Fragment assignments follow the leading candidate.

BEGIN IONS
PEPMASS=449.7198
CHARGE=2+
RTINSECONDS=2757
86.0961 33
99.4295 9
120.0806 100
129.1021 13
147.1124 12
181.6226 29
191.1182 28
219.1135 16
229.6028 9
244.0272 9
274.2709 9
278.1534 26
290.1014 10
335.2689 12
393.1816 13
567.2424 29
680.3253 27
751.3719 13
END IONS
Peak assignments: y1 at 147.1124; y2 at 278.1534; y3 at 393.1816; y5 at 567.2424; y6 at 680.3253; y7 at 751.3719; b2 at 219.1135; y1-H2O at 129.1021; a2 at 191.1182; immonium L/I at 86.0961; immonium F at 120.0806
Proposed sequence: FAISSDMK 0.99
Calculated mass: 897.4266 Da | Precursor mass error: -1.7 ppm | Explained intensity: 78% | Measured neutral mass: 897.425 Da | Residues the ladder does not order: none

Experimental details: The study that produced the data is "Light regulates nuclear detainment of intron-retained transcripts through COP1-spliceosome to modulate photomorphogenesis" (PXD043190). This one is from Arabidopsis thaliana. Recorded for this sample: genotype: DCS1 overexpression (YFP tag); treatment: immunoprecipitation bait DCS1 (YFP tag). The protein sample was treated with trypsin for digestion. Fragmentation by HCD; spectra measured on Orbitrap Fusion.